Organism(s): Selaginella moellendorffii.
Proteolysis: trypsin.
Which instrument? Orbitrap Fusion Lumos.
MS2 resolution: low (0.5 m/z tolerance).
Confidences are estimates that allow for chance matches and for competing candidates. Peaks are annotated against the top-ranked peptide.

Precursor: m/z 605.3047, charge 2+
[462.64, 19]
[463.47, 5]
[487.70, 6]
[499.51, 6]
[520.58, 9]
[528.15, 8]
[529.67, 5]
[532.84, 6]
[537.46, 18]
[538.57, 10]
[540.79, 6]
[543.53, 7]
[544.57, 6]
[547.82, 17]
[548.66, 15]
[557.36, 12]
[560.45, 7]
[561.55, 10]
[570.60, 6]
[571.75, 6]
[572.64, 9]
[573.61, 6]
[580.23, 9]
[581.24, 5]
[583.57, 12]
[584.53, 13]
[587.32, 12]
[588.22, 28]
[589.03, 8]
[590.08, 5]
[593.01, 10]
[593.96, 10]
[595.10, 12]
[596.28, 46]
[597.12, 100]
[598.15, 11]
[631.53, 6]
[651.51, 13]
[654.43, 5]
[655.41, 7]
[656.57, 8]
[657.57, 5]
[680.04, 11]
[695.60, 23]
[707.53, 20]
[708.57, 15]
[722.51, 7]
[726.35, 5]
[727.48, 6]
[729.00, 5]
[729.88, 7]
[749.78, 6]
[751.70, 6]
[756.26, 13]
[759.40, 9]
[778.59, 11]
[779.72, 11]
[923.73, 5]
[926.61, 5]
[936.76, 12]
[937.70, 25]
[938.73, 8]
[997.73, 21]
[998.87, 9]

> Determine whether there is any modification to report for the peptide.
No reportable modification.

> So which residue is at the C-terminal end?
Arginine, symbol R.

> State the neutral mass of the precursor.
1208.595 Da; that is (m/z − 1.00728) times 2.

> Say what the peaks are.
537.46 y4+
707.53 y6+
778.59 y7+
936.76 y9+
560.45 b6+
655.41 b7-H2O+
596.28 prec-H2O++

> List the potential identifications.
WSGTAGLSFQR
Est. probability: 98%

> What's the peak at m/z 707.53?
What appears at m/z 707.53 is y6+, namely the last 6 residues (GLSFQR), charge 1+.

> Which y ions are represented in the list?
y4, y6, y7 and y9.

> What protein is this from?
Bacterial surface antigen (D15) domain-containing protein (SELMODRAFT_89668, D8RAH9), residues 483 to 493; it is shared, with other genes numbering 1.

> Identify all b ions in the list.
b6.